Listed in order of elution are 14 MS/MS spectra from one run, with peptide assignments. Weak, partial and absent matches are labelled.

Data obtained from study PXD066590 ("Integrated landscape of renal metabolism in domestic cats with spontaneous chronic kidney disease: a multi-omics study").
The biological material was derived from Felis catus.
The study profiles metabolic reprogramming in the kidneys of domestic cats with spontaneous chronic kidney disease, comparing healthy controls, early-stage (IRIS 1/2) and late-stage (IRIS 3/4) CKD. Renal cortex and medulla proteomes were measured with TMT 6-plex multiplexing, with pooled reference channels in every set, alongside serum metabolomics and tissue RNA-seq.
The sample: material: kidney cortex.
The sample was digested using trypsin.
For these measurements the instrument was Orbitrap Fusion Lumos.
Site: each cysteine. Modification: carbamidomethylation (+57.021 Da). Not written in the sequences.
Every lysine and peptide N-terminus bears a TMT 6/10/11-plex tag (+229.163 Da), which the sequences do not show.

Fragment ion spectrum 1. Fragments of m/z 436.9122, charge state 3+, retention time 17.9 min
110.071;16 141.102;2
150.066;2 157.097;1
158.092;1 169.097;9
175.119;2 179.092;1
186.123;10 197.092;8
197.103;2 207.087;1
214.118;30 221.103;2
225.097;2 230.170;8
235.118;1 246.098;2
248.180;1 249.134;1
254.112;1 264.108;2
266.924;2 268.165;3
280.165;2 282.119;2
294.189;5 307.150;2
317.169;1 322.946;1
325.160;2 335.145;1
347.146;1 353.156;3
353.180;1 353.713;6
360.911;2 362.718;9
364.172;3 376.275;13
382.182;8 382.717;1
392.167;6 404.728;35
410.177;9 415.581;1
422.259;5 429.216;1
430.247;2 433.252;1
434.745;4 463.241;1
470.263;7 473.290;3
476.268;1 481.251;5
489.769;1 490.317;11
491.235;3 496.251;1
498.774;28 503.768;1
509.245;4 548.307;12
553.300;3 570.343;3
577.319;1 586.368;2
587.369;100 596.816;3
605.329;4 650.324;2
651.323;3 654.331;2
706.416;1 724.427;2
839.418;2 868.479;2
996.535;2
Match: none found
Precursor neutral mass: 1307.715 Da

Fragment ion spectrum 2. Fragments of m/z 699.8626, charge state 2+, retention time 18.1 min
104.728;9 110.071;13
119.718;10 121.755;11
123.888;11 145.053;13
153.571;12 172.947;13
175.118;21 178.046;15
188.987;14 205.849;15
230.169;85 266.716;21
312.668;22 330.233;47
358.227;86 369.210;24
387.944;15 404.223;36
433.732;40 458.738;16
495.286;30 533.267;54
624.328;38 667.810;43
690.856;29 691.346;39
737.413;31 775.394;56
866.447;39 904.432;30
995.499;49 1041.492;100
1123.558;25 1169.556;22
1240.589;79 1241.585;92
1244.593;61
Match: no reliable match
Precursor neutral mass: 1397.711 Da

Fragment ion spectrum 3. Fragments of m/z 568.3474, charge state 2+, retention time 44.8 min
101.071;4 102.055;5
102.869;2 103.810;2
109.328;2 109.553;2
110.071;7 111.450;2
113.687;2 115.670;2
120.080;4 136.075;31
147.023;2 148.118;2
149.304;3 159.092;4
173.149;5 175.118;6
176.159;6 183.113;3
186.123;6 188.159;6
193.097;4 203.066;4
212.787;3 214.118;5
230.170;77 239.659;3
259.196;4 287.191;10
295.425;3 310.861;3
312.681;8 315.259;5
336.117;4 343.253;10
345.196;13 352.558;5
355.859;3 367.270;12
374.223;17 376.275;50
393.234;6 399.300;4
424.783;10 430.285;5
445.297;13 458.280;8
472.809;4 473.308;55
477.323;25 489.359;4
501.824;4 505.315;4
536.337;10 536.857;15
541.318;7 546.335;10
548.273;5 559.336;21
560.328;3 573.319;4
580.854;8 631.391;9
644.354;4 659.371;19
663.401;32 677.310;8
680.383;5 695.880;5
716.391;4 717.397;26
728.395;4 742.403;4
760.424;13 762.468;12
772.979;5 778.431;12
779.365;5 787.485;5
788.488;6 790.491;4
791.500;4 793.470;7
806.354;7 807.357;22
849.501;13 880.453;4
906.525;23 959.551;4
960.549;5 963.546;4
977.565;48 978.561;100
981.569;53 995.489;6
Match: unassigned
Precursor neutral mass: 1134.680 Da

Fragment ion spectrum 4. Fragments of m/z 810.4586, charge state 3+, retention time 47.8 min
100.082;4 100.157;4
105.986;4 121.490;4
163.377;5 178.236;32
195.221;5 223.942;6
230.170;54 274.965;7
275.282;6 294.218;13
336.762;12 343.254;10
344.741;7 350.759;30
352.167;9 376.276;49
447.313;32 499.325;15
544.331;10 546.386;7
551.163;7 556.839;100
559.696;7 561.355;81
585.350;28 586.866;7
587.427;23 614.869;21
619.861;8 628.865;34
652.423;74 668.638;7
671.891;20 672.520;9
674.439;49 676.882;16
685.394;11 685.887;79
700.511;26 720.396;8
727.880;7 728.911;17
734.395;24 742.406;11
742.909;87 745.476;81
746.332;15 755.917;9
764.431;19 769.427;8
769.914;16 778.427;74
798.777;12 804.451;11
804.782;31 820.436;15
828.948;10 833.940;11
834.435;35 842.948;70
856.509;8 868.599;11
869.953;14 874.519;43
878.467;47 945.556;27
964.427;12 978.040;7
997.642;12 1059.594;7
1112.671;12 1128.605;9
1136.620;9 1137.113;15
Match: unassigned
Precursor neutral mass: 2428.354 Da

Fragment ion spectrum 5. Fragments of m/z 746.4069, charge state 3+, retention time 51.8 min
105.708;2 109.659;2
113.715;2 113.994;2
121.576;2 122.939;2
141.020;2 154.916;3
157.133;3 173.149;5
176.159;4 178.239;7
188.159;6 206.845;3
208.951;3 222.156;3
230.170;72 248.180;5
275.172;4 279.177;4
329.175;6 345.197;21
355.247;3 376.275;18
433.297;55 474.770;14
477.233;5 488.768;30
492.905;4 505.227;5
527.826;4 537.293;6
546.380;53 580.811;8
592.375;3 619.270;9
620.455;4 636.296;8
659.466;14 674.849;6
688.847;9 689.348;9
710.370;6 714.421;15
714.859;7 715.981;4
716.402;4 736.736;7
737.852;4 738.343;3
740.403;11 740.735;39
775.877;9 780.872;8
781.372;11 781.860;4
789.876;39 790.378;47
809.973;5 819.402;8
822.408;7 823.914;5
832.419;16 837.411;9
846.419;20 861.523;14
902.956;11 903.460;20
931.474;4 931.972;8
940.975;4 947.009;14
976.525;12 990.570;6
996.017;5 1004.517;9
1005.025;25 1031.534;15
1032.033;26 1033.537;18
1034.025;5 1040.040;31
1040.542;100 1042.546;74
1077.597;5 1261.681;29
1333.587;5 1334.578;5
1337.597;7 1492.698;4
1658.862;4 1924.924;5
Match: KACAPIGCMEDLGK - tentative, 40%
Precursor neutral mass: 2236.199 Da
Interpreted peaks: 230.170: cleaved tag, 376.275: y1, 433.297: y2, 546.380: y3, 674.849: y10++, 740.403: prec-H2O+++, 740.735: prec-NH3+++, 781.372: y12-H2O++, 781.860: y12-NH3++, 790.378: y12++, 837.411: b11-H2O++, 846.419: b11++, 902.956: b12++, 903.460: b12++ isotope, 931.474: b13++, 931.972: b13++ isotope

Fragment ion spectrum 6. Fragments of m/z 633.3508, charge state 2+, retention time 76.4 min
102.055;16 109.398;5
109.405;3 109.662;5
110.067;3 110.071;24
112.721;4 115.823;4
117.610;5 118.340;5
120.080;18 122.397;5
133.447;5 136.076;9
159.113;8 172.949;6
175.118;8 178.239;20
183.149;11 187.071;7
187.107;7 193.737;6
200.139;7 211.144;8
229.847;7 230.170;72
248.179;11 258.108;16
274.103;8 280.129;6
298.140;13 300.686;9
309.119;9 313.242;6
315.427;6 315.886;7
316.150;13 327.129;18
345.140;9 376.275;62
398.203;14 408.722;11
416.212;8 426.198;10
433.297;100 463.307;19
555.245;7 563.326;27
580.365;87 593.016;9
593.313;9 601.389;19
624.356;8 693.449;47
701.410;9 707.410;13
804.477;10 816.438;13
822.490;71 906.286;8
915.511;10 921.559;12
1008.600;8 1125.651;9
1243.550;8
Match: no peptide assigned
Precursor neutral mass: 1264.687 Da

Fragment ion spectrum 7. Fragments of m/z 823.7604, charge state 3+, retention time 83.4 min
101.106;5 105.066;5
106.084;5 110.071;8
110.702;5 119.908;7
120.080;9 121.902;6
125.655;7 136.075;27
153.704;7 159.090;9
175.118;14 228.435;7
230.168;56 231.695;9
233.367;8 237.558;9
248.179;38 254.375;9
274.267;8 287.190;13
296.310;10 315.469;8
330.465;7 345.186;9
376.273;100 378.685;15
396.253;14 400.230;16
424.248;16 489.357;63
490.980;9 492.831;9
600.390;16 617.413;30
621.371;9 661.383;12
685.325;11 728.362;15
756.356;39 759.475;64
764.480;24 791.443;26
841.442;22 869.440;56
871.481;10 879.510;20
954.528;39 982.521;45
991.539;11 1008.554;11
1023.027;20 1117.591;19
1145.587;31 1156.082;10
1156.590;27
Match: no peptide assigned
Precursor neutral mass: 2468.259 Da

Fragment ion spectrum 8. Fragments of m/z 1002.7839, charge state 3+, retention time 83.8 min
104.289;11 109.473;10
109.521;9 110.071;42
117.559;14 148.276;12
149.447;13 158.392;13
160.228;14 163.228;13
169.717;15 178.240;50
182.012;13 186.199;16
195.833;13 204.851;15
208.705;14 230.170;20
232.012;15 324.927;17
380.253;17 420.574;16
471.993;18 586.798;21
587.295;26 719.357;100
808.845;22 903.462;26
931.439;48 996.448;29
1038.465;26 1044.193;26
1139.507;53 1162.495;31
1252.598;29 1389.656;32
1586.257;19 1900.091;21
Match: no reliable match
Precursor neutral mass: 3005.330 Da
Part of the spectrum fits: CTLDPDACHTTDHLTEQAVEFCR, charge 3, m/z 1002.45; its peaks: 719.357: b4, 931.439: b6, 1038.465: y8, 1139.507: y9, 1252.598: y10, 1389.656: y11

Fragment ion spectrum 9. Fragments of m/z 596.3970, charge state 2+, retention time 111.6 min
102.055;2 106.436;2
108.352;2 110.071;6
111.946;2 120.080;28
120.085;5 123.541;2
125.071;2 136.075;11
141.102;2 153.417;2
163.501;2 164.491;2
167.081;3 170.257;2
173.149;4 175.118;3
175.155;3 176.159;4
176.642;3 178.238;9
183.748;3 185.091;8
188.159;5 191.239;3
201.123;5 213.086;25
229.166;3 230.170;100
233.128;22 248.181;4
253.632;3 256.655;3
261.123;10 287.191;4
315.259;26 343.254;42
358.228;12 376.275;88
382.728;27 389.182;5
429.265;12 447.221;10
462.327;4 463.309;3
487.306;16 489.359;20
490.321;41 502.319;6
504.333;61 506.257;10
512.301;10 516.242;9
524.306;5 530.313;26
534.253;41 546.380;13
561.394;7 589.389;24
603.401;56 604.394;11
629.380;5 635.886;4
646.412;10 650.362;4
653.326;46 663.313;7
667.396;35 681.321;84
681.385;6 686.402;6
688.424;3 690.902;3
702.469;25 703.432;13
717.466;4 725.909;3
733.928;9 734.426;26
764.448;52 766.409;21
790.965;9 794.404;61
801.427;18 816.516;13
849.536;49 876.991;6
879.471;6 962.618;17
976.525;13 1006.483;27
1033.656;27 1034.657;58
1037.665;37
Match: LFVGGIK - tentative, 40% / IFVGGIK - tentative, 40%
Precursor neutral mass: 1190.779 Da
Interpreted peaks, taking the likeliest candidate: 120.080: imm(F), 230.170: cleaved tag, 315.259: a1, 343.254: b1, 376.275: y1, 462.327: a2, 489.359: y2, 490.321: b2, 546.380: y3, 561.394: a3, 589.389: b3, 603.401: y4, 646.412: b4, 702.469: y5, 703.432: b5, 816.516: b6, 849.536: y6

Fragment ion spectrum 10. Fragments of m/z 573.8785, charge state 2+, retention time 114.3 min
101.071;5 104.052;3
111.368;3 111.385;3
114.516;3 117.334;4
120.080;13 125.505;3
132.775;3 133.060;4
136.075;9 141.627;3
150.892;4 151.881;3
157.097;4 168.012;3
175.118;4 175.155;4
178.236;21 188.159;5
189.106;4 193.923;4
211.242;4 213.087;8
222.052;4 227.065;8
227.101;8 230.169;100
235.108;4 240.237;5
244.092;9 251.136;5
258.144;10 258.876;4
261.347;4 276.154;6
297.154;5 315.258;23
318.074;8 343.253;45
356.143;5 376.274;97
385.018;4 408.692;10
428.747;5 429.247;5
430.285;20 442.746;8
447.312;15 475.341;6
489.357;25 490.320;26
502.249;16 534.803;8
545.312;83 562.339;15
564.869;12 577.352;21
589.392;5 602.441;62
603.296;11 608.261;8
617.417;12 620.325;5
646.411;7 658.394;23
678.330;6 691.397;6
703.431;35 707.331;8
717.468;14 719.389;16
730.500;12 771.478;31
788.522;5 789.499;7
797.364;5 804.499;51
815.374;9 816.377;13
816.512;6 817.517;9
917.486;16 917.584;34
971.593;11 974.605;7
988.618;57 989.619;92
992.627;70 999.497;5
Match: no confident match
Precursor neutral mass: 1145.742 Da

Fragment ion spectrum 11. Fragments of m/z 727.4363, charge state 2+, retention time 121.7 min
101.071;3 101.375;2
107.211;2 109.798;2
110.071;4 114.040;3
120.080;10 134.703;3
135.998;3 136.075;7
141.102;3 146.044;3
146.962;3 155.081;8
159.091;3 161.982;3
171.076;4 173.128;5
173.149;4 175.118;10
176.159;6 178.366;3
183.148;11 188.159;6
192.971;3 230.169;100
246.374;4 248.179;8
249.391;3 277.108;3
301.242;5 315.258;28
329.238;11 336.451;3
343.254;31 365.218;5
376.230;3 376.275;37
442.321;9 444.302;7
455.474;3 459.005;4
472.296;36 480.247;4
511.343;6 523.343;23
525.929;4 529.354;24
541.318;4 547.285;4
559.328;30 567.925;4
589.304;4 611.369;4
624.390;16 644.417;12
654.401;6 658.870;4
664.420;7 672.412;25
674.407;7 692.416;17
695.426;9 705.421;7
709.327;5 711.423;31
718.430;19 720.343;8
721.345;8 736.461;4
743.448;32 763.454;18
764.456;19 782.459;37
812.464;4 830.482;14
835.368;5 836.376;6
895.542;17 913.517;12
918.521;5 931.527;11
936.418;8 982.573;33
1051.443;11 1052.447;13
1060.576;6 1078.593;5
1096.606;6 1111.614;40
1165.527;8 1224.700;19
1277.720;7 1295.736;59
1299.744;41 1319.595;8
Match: no reliable match
Precursor neutral mass: 1452.858 Da

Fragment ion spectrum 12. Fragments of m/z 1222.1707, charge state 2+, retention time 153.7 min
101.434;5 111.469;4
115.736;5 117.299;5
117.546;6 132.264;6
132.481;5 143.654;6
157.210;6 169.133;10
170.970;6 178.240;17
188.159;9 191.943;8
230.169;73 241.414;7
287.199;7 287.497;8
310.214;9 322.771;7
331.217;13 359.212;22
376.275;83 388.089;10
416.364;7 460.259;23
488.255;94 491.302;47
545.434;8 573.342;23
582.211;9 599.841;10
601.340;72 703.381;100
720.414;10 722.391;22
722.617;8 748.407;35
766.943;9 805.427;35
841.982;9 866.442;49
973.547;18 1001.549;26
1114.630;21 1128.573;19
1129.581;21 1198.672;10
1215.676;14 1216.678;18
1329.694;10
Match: unassigned
Precursor neutral mass: 2442.327 Da

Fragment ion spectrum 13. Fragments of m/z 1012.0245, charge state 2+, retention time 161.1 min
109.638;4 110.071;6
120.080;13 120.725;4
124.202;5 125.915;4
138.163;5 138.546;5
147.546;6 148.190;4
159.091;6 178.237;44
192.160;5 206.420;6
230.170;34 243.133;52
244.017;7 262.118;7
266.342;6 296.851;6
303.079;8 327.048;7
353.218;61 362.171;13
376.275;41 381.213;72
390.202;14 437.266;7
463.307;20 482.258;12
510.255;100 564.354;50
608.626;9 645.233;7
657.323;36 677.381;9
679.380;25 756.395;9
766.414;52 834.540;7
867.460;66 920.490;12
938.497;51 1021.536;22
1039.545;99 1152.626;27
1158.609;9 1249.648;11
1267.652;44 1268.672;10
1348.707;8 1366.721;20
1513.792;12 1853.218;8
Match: no peptide assigned
Precursor neutral mass: 2022.034 Da

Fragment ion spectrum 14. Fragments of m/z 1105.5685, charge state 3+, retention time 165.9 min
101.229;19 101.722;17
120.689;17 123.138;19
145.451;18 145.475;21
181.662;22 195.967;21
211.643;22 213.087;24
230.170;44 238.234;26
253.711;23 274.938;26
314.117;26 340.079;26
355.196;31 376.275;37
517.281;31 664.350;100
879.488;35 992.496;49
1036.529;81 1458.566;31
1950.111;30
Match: unknown
Precursor neutral mass: 3313.684 Da